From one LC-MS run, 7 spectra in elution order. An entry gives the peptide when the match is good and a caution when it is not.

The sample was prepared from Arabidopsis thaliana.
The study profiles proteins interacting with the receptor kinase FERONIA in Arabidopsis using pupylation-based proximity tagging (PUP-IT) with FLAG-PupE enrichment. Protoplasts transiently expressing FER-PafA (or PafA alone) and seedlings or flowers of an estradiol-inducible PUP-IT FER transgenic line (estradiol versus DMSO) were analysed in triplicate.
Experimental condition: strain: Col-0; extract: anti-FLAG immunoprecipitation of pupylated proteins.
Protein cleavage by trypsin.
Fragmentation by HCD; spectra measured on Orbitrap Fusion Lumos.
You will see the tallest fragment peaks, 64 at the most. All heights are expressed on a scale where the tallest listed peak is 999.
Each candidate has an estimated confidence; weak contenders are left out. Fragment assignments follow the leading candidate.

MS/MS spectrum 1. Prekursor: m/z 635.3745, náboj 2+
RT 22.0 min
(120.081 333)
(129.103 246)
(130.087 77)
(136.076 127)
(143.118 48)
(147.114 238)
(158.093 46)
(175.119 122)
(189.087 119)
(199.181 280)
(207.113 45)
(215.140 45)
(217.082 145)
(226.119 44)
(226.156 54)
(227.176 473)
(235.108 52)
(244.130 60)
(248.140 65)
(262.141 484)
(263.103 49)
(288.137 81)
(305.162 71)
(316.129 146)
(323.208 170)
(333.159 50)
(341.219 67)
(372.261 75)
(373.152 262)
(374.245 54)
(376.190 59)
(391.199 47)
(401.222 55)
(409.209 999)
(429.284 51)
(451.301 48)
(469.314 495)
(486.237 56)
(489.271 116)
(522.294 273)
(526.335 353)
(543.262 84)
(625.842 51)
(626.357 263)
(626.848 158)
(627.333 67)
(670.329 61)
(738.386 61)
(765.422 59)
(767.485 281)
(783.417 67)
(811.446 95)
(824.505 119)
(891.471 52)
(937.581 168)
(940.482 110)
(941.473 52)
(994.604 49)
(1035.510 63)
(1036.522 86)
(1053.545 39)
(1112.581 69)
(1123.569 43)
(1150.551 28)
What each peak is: nothing assigned
Best match: no confident match
Observed mass: 1268.734 Da

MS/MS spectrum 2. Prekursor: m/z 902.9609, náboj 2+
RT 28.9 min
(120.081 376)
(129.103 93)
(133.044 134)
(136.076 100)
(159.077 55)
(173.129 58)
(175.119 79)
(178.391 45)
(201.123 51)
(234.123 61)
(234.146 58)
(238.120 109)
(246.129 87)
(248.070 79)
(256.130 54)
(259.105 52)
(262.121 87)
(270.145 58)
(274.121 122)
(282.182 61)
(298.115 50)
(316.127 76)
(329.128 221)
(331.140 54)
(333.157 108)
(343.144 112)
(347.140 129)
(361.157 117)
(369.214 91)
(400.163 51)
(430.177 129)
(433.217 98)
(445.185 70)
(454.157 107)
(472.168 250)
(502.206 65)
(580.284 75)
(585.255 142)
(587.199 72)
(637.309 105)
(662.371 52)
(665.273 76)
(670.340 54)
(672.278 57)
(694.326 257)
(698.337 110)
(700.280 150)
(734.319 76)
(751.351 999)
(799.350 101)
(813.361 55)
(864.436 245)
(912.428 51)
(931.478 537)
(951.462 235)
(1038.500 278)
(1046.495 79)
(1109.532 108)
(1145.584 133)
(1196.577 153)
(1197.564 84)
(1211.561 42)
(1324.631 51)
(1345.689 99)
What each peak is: 234.146 -> y2 +KS | 662.371 -> y6 | 931.478 -> y9 +PGD | 1046.495 -> y10 +D | 1145.584 -> y11 +V | 1345.689 -> y13 +SI | 347.140 -> b3 +VSC[+57.0215] | 329.128 -> b3-H2O | 133.044 -> immonium C(cam)
Best match: VSC[+57.0215]LSIVDPGDSDIIKS - 90%
Modified residues: carbamidomethylation on C3; Observed mass: 1803.907 Da; Cleavage: one end was not made by the enzyme; Residues the ladder does not order: V1-C3, S5-I6, P9-D11, S12-I15, K16-S17

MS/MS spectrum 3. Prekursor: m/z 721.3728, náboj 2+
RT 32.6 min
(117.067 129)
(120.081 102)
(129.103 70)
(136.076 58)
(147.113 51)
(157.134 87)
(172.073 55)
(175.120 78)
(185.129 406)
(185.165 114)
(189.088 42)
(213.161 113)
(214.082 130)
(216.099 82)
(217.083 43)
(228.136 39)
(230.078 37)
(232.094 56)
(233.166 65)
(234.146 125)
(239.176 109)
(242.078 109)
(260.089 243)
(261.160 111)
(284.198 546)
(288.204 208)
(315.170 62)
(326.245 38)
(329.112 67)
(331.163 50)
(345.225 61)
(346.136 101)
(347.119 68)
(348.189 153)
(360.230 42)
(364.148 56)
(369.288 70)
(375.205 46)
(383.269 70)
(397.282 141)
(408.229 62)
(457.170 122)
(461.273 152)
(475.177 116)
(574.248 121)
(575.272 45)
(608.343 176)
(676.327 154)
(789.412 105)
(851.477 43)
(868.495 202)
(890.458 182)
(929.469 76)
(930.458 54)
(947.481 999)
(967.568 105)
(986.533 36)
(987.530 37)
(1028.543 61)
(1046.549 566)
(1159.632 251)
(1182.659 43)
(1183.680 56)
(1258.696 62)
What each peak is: 147.113 -> y1 +K | 234.146 -> y2 +S | 348.189 -> y3 +N | 461.273 -> y4 +L | 608.343 -> y5 +F | 868.495 -> y7 +FL | 967.568 -> y8 +V | 1182.659 -> y10 +SQ | 260.089 -> b2 +[+57.0215]-SD | 347.119 -> b3 +S | 475.177 -> b4 +Q | 574.248 -> b5 +V | 129.103 -> y1-H2O | 331.163 -> y3-NH3 | 851.477 -> y7-NH3 | 242.078 -> b2-H2O | 329.112 -> b3-H2O | 457.170 -> b4-H2O | 117.067 -> a1 | 232.094 -> a2 | 315.170 -> int SQV | 360.230 -> int VFL | 375.205 -> int QVF | 408.229 -> int FLF | 120.081 -> immonium F
Best match: [+57.0215]-SDSQVFLFLNSK - 45% / SD[+57.0215]SQVFLFLNSK - 30%
Observed mass: 1440.731 Da

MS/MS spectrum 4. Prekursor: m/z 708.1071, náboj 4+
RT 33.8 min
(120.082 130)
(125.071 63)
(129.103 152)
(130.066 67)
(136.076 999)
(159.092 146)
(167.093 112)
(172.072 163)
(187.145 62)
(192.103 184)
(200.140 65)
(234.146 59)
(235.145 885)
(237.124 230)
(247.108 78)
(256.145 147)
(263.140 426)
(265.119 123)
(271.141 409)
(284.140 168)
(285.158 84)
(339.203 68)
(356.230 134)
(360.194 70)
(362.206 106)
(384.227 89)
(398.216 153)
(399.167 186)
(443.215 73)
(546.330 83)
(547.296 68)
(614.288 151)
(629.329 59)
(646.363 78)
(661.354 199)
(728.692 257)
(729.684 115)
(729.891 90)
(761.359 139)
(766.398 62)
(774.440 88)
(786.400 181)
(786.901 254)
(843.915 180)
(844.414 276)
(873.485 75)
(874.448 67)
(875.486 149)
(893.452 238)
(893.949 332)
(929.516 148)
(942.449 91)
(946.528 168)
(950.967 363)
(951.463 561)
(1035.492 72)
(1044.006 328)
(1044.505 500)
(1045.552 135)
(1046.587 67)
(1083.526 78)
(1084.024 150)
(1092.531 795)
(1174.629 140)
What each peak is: 398.216 -> y3 +H[+57.0215]GK | 614.288 -> y5 +SE | 761.359 -> y6 +F | 874.448 -> y7 +L | 786.400 -> y13²⁺ | 843.915 -> y14²⁺ +D | 893.452 -> y15²⁺ +V | 950.967 -> y16²⁺ +D | 1044.006 -> y17²⁺ +W | 1092.531 -> y18²⁺ +P | 728.692 -> y18³⁺ | 263.140 -> b2 +VY | 362.206 -> b3 +V | 646.363 -> b6 +GNL | 1044.505 -> b9 +PWD | 129.103 -> y1-H2O | 942.449 -> y16-NH3²⁺ | 1035.492 -> y17-NH3²⁺ | 1083.526 -> y18-H2O²⁺ | 1084.024 -> y18-NH3²⁺ | 629.329 -> b6-NH3 | 235.145 -> a2 | 172.072 -> int GN | 256.145 -> int PW-CO | 271.141 -> int VGN | 284.140 -> int PW | 285.158 -> int GNL | 384.227 -> int VGNL | 399.167 -> int PWD | 120.082 -> immonium F | 136.076 -> immonium Y | 159.092 -> immonium W | 786.901 -> y13²⁺ 13C | 844.414 -> y14²⁺ 13C | 893.949 -> y15²⁺ 13C | 951.463 -> y16²⁺ 13C
Best match: VYVGNLPWDVDNGRLEQLFSEH[+57.0215]GK - 70%
Observed mass: 2828.399 Da

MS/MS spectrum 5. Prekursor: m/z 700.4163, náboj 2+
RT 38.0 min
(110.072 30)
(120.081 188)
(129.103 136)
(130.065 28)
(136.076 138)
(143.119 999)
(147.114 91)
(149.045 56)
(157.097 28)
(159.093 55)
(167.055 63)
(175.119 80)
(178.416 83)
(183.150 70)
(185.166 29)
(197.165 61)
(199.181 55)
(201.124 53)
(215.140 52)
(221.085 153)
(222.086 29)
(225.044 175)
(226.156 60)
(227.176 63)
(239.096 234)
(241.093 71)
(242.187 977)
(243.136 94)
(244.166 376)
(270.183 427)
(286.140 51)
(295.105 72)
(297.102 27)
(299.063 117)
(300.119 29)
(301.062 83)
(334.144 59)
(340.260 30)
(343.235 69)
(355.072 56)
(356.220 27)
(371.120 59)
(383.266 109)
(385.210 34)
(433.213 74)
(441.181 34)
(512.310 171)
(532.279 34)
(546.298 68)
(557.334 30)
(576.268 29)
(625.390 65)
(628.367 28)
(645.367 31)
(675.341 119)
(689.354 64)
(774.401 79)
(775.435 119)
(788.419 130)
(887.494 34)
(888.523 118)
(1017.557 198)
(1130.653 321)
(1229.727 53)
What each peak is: 147.114 -> y1 +K | 244.166 -> y2 +P | 343.235 -> y3 +V | 557.334 -> y5 +DV | 628.367 -> y6 +A | 775.435 -> y7 +F | 888.523 -> y8 +L | 1017.557 -> y9 +E | 1130.653 -> y10 +I | 1229.727 -> y11 +V | 270.183 -> b2 +[+57.0215]-IV | 383.266 -> b3 +I | 512.310 -> b4 +E | 625.390 -> b5 +L | 129.103 -> y1-H2O | 226.156 -> y2-H2O | 143.119 -> a1 | 242.187 -> a2 | 215.140 -> int IE-CO | 243.136 -> int IE | 286.140 -> int ADV | 334.144 -> int FAD | 356.220 -> int IEL | 385.210 -> int ADVV | 433.213 -> int FADV | 120.081 -> immonium F
Best match: [+57.0215]-IVIELFADVVPK - 85%
Modified residues: carbamidomethylation on the N-terminus; Observed mass: 1398.818 Da; Residues the ladder does not order: D8-V9

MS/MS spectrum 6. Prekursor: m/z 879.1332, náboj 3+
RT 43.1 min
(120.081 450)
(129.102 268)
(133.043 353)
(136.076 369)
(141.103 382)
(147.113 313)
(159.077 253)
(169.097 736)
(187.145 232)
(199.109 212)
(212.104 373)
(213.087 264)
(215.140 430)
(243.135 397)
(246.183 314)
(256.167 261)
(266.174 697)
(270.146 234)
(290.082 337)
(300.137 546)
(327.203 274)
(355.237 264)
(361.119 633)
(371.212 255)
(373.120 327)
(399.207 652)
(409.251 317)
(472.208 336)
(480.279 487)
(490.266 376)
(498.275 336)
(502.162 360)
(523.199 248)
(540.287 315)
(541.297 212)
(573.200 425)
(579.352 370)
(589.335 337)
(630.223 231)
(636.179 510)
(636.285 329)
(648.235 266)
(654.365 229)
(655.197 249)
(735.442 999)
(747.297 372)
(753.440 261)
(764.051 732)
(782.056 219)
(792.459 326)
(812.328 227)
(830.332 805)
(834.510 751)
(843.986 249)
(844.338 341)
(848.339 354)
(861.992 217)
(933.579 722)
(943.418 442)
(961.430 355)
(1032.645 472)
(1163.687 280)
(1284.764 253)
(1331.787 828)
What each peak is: 147.113 -> y1 +K | 246.183 -> y2 +V | 409.251 -> y3 +Y | 480.279 -> y4 +A | 579.352 -> y5 +V | 735.442 -> y7 +GV | 834.510 -> y8 +V | 933.579 -> y9 +V | 1032.645 -> y10 +V | 1163.687 -> y11 +M | 1331.787 -> y13 +PA | 648.235 -> b5 | 747.297 -> b6 +V | 848.339 -> b7 +T | 961.430 -> b8 +I | 129.102 -> y1-H2O | 213.087 -> b2-H2O | 373.120 -> b3-H2O | 630.223 -> b5-H2O | 830.332 -> b7-H2O | 943.418 -> b8-H2O | 256.167 -> int VVG | 270.146 -> int TPA | 300.137 -> int PAM | 327.203 -> int GVVA | 355.237 -> int VVVG | 399.207 -> int PAMV | 498.275 -> int PAMVV | 133.043 -> immonium C(cam) | 136.076 -> immonium Y
Best match: ETC[+57.0215]E[+57.0215]AVTIIETPAMVVVGVVAYVK - 35%
Observed mass: 2634.378 Da

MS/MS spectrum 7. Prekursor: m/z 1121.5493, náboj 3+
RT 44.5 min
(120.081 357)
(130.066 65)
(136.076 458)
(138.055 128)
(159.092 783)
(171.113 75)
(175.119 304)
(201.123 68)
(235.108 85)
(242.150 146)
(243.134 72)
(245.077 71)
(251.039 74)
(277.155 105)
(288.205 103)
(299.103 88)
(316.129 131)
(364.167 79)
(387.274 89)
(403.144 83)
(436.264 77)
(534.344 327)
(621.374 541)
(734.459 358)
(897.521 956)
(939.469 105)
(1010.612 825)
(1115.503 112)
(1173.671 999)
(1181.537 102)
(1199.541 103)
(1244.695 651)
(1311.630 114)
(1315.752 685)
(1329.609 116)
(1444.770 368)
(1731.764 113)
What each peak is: 175.119 -> y1 +R | 288.205 -> y2 +L | 387.274 -> y3 +V | 534.344 -> y4 +F | 621.374 -> y5 +S | 734.459 -> y6 +L | 897.521 -> y7 +Y | 1010.612 -> y8 +L | 1173.671 -> y9 +Y | 1244.695 -> y10 +A | 1315.752 -> y11 +A | 1444.770 -> y12 +E | 171.113 -> b2 +LG | 242.150 -> b3 +A | 1115.503 -> b12 | 1731.764 -> b18 | 1199.541 -> b13-NH3 | 1311.630 -> b14-H2O | 201.123 -> int LS | 235.108 -> int AY | 245.077 -> int DE | 277.155 -> int YL | 316.129 -> int EW | 403.144 -> int SADE | 120.081 -> immonium F | 136.076 -> immonium Y | 159.092 -> immonium W
Best match: LGALGDGSNDQSTLSADEWEAAYLYLSFVLR picked at isotope +1 - 95%
Modified residues: none; Observed mass: 3361.626 Da (M+1 peak); Residues the ladder does not order: L1-G2, L4-S12, T13-E18